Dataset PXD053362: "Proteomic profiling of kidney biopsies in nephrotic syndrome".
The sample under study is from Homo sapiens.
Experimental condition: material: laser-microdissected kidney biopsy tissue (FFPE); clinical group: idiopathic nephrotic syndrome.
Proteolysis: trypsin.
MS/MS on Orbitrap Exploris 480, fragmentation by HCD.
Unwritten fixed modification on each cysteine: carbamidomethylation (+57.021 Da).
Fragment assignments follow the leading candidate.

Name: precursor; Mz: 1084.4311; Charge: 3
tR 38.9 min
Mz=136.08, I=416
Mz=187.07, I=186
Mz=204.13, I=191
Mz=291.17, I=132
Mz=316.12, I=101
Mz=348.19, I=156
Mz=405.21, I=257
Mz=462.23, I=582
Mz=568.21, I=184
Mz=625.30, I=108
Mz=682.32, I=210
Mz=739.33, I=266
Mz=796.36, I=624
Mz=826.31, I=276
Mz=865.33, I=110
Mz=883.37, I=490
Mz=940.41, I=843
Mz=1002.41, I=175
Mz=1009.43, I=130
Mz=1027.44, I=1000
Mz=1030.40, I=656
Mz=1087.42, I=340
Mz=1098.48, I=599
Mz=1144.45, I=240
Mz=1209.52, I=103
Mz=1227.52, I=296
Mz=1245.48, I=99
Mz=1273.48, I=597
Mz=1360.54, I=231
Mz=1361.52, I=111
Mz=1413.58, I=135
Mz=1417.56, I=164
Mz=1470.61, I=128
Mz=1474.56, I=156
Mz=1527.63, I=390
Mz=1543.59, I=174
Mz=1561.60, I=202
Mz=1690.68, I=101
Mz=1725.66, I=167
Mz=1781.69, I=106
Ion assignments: {"y(13)": 1027.44, "y(12)": 940.41, "b(13)": 1030.40, "y(10)": 796.36, "y(14)": 1098.48, "b(16)": 1273.48, "y(6)": 462.23, "Imm-Y": 136.08, "y(19)": 1527.63, "b(14)": 1087.42, "y(15)": 1227.52, "b(11)": 826.31, "y(9)": 739.33, "y(5)": 405.21, "b(15)": 1144.45, "b(17)": 1360.54, "y(8)": 682.32, "b(20)": 1561.60, "y(2)": 204.13, "internal GE": 187.07, "b(7)": 568.21, "a(13)": 1002.41, "b(20)-H2O": 1543.59, "b(18)": 1417.56, "y(4)": 348.19, "b(19)": 1474.56, "y(17)": 1413.58, "y(3)": 291.17, "y(13)-H2O": 1009.43, "y(18)": 1470.61, "b(12)-H2O": 865.33, "y(7)": 625.30, "b(22)": 1781.69, "y(15)-H2O": 1209.52, "y(20)": 1690.68, "internal GEE": 316.12, "a(16)": 1245.48}
Hits:
  [Formyl]-GGSGGSHGGGSGFGGESGGSYGGGEEASGSGGGYGGGSGK: 55%
  GGS[Formyl]GGSHGGGSGFGGESGGSYGGGEEASGSGGGYGGGSGK: 15%
  GGSGGS[Formyl]HGGGSGFGGESGGSYGGGEEASGSGGGYGGGSGK: 15%
Too few site-determining ions to place the modification firmly.
Precursor neutral mass: 3250.271 Da